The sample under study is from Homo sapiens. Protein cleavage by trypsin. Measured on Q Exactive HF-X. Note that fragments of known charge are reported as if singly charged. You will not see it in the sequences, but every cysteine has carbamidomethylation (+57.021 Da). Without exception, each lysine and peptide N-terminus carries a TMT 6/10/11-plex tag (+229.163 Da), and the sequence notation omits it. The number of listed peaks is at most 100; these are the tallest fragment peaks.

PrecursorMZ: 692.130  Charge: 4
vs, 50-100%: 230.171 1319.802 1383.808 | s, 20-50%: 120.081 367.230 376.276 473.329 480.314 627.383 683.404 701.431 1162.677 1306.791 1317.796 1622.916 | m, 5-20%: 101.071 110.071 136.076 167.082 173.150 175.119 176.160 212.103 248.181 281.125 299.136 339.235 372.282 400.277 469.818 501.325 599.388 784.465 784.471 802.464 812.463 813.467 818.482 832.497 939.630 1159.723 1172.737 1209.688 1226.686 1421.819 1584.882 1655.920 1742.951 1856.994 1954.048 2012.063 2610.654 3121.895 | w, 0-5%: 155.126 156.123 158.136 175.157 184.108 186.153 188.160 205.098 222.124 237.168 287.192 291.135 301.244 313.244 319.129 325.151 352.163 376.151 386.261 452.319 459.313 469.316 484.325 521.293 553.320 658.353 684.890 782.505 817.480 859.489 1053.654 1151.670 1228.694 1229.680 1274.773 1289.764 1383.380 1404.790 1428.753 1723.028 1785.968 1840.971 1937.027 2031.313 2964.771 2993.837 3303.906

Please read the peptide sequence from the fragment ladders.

Precursor m/z 692.130 at 4+ works out to 2764.491 Da neutral mass.

Stepping through the y ions from the C-terminus, beginning from water plus a proton (19.018):
y1 376.276: +357.258 = K(+229.16)
y2 473.329: +97.053 = P
y ion 802.464: +329.135 = residues left unassigned
y ion 1159.723: +357.259 = K(+229.16)
y ion 1306.791: +147.068 = F
y ion 1421.819: +115.028 = D
y ion 1584.882: +163.063 = Y
y ion 1655.920: +71.038 = A
y ion 1742.951: +87.031 = S
y ion 1856.994: +114.043 = N
y ion 1954.048: +97.054 = P
Remainder from the last y ion to MH+: 811.45 = residues left unassigned

b ladder from the N-terminus, baseline proton = 1.007:
b1 367.230: +366.223 = H with the terminal +229.16
b2 480.314: +113.084 = L/I
b3 627.383: +147.069 = F
b5 812.463: +185.080 = a gap, perhaps A + N, or G + Q

The steps fix HLF[185.080]PNSAYDFK[329.135]PK, where a mass stands for residues that they leave open. I and L are not distinguished.

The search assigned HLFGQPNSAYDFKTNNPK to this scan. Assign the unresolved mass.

Gap 185.080 -> GQ (185.080)
Gap 329.135 -> TNN (329.134)
Its calculated mass is 2764.491 Da, and the precursor gives 2764.491.

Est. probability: 0.99
Peak annotations: 230.171 is whole tag | 367.230 is b1 | 473.329 is y2 | 480.314 is b2 | 683.404 is y4-18 | 1306.791 is y7 | 376.276 is y1 | 627.383 is b3 | 120.081 is Imm-F | 1584.882 is y9 | 1421.819 is y8 | 599.388 is a3 | 1742.951 is y11 | 136.076 is Imm-Y | 784.471 is a5 | 110.071 is Imm-H | 1655.920 is y10 | 812.463 is b5 | 299.136 is internal PNS | 101.071 is Imm-Q | 281.125 is internal PNS-18 | 1954.048 is y13 | 1159.723 is y6 | 339.235 is a1 | 802.464 is y5 | 1856.994 is y12 | 452.319 is a2 | 1937.027 is y13-17 | 237.168 is y2^2+ | 1404.790 is y8-17 | 1289.764 is y7-17